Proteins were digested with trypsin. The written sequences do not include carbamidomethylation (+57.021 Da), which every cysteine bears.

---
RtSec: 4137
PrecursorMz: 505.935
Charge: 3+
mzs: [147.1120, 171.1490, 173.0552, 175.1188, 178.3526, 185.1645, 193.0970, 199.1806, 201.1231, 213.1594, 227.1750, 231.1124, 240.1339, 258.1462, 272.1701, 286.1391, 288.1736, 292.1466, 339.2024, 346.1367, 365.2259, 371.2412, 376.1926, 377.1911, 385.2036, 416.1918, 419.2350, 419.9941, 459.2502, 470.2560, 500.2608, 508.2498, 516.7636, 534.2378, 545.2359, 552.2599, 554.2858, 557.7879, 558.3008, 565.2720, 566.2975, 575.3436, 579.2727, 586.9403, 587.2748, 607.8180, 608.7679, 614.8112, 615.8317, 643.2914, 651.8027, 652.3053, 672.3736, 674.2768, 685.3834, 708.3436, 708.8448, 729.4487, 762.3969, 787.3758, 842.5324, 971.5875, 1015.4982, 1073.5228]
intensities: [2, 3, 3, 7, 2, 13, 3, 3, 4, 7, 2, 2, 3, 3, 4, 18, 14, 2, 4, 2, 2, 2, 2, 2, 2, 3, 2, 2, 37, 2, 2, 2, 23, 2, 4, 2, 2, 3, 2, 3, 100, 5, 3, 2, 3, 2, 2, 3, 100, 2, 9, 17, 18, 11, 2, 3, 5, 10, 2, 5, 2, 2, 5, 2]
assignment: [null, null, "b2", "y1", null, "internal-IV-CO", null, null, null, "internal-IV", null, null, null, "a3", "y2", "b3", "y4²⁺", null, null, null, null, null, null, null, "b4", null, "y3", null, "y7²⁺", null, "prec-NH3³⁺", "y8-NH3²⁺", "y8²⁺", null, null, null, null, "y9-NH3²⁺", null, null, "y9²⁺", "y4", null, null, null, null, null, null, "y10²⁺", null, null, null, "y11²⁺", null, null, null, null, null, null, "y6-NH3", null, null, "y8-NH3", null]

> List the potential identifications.
1) GDIVVDINDRFPR, 99%

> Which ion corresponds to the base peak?
m/z 566.2975, ion y9²⁺, the last 9 residues (VDINDRFPR), charge 2+.